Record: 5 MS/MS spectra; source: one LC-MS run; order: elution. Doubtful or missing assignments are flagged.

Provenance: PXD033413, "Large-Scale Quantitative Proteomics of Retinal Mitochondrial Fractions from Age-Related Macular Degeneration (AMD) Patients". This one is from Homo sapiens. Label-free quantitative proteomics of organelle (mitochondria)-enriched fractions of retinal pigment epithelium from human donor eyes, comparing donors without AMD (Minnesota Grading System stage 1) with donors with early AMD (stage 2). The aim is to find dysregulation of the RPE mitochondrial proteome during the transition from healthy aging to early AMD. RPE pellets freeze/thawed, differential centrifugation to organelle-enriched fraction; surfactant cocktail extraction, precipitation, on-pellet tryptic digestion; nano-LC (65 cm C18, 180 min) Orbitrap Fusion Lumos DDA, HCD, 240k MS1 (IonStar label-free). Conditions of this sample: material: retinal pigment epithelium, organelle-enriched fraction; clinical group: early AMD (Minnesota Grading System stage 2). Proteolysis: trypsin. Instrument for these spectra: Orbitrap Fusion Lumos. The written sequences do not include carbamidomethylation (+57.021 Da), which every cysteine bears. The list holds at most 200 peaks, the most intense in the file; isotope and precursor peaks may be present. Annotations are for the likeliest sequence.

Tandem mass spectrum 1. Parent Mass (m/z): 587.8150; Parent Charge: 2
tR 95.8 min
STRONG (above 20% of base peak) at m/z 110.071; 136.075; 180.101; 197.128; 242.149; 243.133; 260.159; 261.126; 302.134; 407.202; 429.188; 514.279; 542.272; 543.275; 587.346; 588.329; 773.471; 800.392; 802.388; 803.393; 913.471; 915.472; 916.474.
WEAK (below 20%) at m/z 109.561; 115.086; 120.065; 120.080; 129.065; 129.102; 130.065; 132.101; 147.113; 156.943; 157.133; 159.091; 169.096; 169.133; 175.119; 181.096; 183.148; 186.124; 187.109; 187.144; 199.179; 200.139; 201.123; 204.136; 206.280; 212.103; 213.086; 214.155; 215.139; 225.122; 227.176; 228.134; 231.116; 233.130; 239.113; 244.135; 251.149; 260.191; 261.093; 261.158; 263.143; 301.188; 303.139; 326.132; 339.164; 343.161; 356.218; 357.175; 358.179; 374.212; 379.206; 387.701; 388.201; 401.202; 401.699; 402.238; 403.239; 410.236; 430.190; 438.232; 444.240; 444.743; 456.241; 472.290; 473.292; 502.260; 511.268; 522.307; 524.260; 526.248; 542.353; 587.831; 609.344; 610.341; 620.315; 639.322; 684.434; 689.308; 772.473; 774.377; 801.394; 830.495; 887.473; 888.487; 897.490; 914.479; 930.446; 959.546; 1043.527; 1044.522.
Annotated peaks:
ion	m/z
y1 +I	132.101
y2 +Q	260.159
b3 +YQH	429.188
b4 +L	542.272
b5 +P	639.322
b6 +Y	802.388
b6^2	401.699
b7 +I	915.472
b8 +Q	1043.527
y2-H2O	242.149
y2-NH3	243.133
y3-NH3	356.218
b4-H2O	524.260
a4	514.279
a7	887.473
int. QHL	379.206
int. HLPY	511.268
immonium H	110.071
immonium Y	136.075
y2-NH3 13C	244.135
b3 13C	430.190
b4 13C	543.275
b6 13C	803.393
b7 13C	916.474
b8 13C	1044.522
Putative peptide: YQHLPYIQI (0.99)
PTMs: none
Mass error: -2.4 ppm
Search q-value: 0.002
Protein match: Inositol polyphosphate 5-phosphatase K (INPP5K, Q9BT40)
Order not shown by the fragments: Y1-H3

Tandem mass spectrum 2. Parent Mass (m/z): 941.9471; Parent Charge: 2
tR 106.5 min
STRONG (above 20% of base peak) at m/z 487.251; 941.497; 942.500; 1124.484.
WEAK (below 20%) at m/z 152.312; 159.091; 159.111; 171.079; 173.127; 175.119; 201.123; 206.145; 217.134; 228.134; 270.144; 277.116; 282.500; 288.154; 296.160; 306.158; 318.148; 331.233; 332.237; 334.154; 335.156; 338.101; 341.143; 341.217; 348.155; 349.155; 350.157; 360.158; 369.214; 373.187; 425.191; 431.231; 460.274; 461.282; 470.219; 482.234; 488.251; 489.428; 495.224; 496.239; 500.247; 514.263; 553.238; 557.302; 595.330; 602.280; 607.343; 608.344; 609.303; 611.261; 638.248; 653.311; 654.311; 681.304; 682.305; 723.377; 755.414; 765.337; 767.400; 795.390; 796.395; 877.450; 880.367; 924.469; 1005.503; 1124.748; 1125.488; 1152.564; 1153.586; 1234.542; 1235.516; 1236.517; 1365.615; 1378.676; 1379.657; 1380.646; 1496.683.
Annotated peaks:
ion	m/z
y4	487.251
y5 +D	602.280
y6 +Y	765.337
y7 +D	880.367
y9 +PF	1124.484
y11 +LQ	1365.615
y12 +M	1496.683
b2 +TV	201.123
b3 +S	288.154
y4-NH3	470.219
y10-H2O	1234.542
y10-NH3	1235.516
b3-H2O	270.144
b4-H2O	369.214
b5-H2O	500.247
a2	173.127
int. SVM	318.148
int. PNE	341.143
int. MLQ	373.187
int. SVML	431.231
int. PFDYD	638.248
y4 13C	488.251
y9 13C	1125.488
y10-NH3 13C	1236.517
Putative peptide: TVSVMLQPFDYDPNEK (0.99)
PTMs: none
Mass error: -1.2 ppm
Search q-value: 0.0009
Protein match: Vesicle-associated membrane protein-associated protein A (VAPA, Q9P0L0)
Order not shown by the fragments: T1-V2, L6-Q7, P8-F9, P13-K16

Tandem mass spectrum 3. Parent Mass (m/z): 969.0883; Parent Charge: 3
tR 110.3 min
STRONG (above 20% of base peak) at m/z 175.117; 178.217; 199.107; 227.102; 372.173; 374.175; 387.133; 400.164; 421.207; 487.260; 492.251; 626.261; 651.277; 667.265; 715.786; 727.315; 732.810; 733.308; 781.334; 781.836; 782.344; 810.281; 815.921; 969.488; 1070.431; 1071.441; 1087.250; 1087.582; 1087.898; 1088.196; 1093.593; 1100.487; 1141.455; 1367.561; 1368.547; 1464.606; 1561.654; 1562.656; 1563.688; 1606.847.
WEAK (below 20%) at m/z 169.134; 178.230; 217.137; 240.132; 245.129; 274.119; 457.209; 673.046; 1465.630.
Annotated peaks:
ion	m/z
y9	1070.431
y10 +A	1141.455
y12 +PE	1367.561
y13 +P	1464.606
y13^2	732.810
y14 +P	1561.654
y14^2	781.334
b2 +LM	245.129
b3 +E	374.175
b4 +L	487.260
b10-H2O	1100.487
a2	217.137
int. TP	199.107
int. PE	227.102
int. PAA	240.132
int. CPE	387.133
int. PAAC	400.164
int. PEPP	421.207
int. PAACPE	626.261
y13^2 13C	733.308
y14^2 13C	781.836
y14^2 13C2	782.344
y9 13C	1071.441
y14 13C	1562.656
Putative peptide: LMELMTPAACPEPPPEAPTEDDHDEL (0.90)
PTMs: only the fixed ones
Mass error: -2.5 ppm
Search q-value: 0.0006
Protein match: Glucosidase 2 subunit beta (PRKCSH, P14314)
Order not shown by the fragments: L1-M2, M5-E12, P15-E16, P18-L26

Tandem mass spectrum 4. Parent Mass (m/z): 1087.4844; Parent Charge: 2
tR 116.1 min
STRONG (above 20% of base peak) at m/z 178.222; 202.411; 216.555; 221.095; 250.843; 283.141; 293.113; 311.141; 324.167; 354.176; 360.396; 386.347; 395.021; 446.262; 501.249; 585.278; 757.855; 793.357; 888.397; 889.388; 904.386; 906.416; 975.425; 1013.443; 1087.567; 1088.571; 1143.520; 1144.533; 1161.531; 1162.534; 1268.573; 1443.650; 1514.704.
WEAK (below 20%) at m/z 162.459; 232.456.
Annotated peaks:
ion	m/z
y2 +MA	221.095
y9	1013.443
y12 +PGT	1268.573
b3 +SVH	324.167
b6 +FGG	585.278
b9 +FSS	906.416
b12 +PGT	1161.531
b16	1514.704
b16^2	757.855
b9-H2O	888.397
b12-H2O	1143.520
int. PGQ	283.141
int. YE	293.113
int. FY	311.141
int. PGQA	354.176
int. PGQAF	501.249
b12-H2O 13C	1144.533
b12 13C	1162.534
Putative peptide: SVHFGGFSSPGTPGQAFYEMA (0.90)
PTMs: none
Mass error: -1.5 ppm
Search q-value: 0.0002
Protein match: 1-phosphatidylinositol 4,5-bisphosphate phosphodiesterase delta-1 (PLCD1, P51178)
Order not shown by the fragments: S1-H3, F4-G6, F7-S9, P10-T12, P13-A16, F17-E19, M20-A21

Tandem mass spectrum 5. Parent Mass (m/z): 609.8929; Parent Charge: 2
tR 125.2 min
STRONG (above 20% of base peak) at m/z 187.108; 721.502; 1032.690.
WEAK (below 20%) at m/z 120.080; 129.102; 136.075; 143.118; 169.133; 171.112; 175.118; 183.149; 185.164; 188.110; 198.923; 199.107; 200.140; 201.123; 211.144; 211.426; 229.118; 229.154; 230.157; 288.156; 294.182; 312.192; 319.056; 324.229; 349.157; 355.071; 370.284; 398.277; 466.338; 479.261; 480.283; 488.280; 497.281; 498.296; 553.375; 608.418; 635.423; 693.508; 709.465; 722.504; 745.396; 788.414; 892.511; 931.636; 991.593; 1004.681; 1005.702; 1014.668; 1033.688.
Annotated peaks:
ion	m/z
y2 +PA	187.108
y3 +T	288.156
y5 +PL	498.296
b4	398.277
b7 +PLL	721.502
b9 +PL	931.636
b10 +T	1032.690
y5-H2O	480.283
b10-H2O	1014.668
a4	370.284
a7	693.508
int. LG-CO	143.118
int. LG	171.112
int. PL-CO	183.149
int. TP	199.107
int. PL	211.144
int. PLT-H2O	294.182
int. PLT	312.192
int. PLL	324.229
y2 13C	188.110
b7 13C	722.504
b10 13C	1033.688
Putative peptide: KLGVPLLPLTPA (0.70); something unlisted (0.30)